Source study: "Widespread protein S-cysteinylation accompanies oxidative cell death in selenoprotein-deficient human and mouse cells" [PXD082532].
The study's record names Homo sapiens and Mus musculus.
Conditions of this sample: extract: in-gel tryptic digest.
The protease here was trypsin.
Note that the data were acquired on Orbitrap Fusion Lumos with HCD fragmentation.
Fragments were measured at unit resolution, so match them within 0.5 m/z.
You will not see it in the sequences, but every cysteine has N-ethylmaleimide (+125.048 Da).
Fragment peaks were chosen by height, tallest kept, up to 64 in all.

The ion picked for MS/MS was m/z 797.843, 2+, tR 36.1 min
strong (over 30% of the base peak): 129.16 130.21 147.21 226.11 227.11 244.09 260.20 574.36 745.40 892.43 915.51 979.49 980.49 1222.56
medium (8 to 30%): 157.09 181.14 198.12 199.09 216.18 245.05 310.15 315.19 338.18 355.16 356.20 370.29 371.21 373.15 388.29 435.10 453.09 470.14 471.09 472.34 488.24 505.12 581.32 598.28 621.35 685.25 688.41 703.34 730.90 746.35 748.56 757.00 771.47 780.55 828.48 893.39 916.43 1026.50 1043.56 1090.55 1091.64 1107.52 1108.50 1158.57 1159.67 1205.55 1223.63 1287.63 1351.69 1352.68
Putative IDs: {"(+42.01)-SNEDQSM(+15.99)GNWQIK": 0.30, "something unlisted": 0.70}
Measured neutral mass: 1593.671 Da
Explained peaks: 226.11 b2-H2O, 979.49 y8, 745.40 y6, 147.21 y1, 244.09 b2, 260.20 y2, 1222.56 y10, 574.36 y4, 892.43 y7, 130.21 b1, 980.49 y8 iso1, 129.16 y1-H2O, 388.29 y3, 355.16 b3-H2O, 1090.55 y9-NH3, 1107.52 y9, 470.14 b4-H2O, 1223.63 y10 iso1, 746.35 y6 iso1, 371.21 y3-NH3, 373.15 b3, 703.34 b6, 1351.69 y11, 370.29 y3-H2O, 893.39 y7 iso1, 688.41 y5, 1108.50 y9 iso1, 488.24 b4, 685.25 b6-H2O, 1205.55 y10-NH3, 1091.64 y9-NH3 iso1, 598.28 b5-H2O, 1352.68 y11 iso1, 216.18 a2